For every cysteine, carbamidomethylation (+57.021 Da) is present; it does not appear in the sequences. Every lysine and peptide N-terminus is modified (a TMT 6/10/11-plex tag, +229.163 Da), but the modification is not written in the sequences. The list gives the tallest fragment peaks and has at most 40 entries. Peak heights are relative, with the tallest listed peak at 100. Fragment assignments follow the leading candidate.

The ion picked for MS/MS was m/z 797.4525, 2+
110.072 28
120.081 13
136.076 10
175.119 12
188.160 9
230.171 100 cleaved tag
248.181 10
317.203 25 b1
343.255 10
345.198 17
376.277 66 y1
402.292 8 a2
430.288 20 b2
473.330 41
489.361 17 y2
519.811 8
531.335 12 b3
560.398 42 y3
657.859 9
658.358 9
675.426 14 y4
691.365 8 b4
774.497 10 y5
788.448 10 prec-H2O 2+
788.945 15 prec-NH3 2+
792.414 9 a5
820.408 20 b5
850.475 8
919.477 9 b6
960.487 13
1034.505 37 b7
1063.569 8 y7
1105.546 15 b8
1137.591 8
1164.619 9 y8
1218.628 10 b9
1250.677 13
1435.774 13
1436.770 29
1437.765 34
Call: SLTCEVDALK - 0.99
Modified residues: only the fixed ones | Calculated monoisotopic mass: 1592.8849 Da | Mass error: +3.5 ppm | Cleavages seen: 9 of 9 | Source protein: Vimentin (VIM, P08670) | Protein's organism: Homo sapiens | Observed mass: 1592.890 Da | Order not fixed by the main ion series: none

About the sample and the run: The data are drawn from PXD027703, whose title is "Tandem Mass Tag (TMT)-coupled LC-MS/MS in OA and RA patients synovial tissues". The sample was sourced from Homo sapiens. Experimental condition: run type: fraction series; material: synovial tissue; mixed groups: rheumatoid arthritis pools and osteoarthritis pools; extract: high pH reversed-phase peptide fraction. Digestion of the proteins employed trypsin. Tandem mass spectra were obtained on Q Exactive by means of HCD fragmentation.